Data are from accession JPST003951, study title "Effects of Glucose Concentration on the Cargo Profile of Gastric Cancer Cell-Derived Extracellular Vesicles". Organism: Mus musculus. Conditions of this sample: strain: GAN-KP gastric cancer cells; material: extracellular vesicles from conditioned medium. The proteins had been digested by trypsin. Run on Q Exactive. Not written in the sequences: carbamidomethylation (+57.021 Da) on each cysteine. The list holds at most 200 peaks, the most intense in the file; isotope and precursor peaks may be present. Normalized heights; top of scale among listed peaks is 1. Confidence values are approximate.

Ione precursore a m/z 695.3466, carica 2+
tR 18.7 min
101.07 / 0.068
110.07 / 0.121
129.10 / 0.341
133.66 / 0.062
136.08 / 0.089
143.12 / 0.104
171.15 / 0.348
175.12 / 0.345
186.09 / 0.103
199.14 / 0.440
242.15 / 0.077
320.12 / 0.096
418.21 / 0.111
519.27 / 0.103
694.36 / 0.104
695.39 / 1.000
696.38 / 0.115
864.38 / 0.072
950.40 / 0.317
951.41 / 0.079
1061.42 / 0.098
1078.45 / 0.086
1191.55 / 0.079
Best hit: VVIQSNDDIACR (highly likely, 90%)
PTMs: only the fixed ones
Monoisotopic mass: 1388.6718 Da
Cleavages seen: 5 of 11
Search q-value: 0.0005
Source protein: Ubiquitin carboxyl-terminal hydrolase 9X (Usp9x, P70398)
Position in protein: 777-788
Organism: Mus musculus
Precursor neutral mass: 1388.679 Da
Ion assignments: 199.14 is b2 | 171.15 is a2 | 175.12 is y1 | 950.40 is y8 | 519.27 is y4 | 1061.42 is y9-NH3 | 1078.45 is y9 | 1191.55 is y10 | 242.15 is int IQ | 101.07 is immonium Q